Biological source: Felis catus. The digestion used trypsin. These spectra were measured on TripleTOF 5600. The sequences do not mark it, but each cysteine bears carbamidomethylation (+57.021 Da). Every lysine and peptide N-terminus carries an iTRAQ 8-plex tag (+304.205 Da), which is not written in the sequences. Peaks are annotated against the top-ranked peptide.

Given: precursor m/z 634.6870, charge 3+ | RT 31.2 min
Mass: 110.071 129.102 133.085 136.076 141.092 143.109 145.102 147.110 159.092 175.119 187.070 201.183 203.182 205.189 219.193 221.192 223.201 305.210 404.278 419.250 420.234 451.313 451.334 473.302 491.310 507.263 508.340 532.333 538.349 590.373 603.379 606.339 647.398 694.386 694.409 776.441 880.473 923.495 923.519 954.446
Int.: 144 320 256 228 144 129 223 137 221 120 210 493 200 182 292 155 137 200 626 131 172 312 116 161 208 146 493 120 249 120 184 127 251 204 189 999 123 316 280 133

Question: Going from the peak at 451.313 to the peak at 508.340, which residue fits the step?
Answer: The distance between the peaks is 57.027, which fits the residue mass of glycine (G), 57.021.

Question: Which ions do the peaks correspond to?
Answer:
  305.210 intact tag
  404.278 b1
  451.313 y1
  473.302 b2-H2O
  491.310 b2
  508.340 y2
  590.373 b3
  647.398 b4
  694.409 y4
  776.441 b5
  880.473 y6
  923.519 b6

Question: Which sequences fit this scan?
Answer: {"VSVGEFVGEGEGK": "99%"}

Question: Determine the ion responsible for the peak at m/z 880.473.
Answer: m/z 880.473: y6, the last 6 residues (GEGEGK), charge 1+.

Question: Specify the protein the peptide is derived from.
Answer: DRBM domain-containing protein (STAU1, A0ABI7ZM22), residues 337 to 349.

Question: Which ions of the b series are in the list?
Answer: b1, b2, b3, b4, b5 and b6.

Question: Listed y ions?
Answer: y1, y2, y4 and y6.